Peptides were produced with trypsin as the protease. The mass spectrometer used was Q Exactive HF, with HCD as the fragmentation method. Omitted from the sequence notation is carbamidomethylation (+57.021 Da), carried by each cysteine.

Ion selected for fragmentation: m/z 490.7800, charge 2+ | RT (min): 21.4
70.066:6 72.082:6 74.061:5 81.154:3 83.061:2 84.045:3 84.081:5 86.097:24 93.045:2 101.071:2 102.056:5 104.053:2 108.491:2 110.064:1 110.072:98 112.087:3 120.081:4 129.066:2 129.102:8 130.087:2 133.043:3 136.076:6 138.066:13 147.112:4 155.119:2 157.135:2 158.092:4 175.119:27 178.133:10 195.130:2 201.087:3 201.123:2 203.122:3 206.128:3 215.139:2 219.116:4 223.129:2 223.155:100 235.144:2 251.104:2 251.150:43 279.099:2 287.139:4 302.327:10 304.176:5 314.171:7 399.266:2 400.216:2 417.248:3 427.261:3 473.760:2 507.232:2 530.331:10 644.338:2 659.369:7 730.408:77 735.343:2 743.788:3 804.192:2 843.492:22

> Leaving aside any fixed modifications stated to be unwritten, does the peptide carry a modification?
No reportable modification.

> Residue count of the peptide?
It contains 8 residues.

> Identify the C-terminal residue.
Arginine, symbol R.

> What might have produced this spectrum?
- HIAEIIER (almost certain, 99%)

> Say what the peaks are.
a2 (223.155); immonium H (110.072); y6 (730.408); b2 (251.150); y1 (175.119); immonium L/I (86.097); y7 (843.492); y4 (530.331); y5 (659.369); internal-IAE (314.171); b3-H2O (304.176); immonium E (102.056); y1-NH3 (158.092); immonium R-NH3 (112.087); y3 (417.248); internal-AE (201.087); immonium E-H2O (84.045); y3-NH3 (400.216)

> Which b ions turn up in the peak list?
b2.

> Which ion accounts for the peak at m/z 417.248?
The peak at m/z 417.248 is y3: the last 3 residues (IER), charge 1+.

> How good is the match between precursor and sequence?
Error in ppm: +0.4 (calculated m/z 490.7798).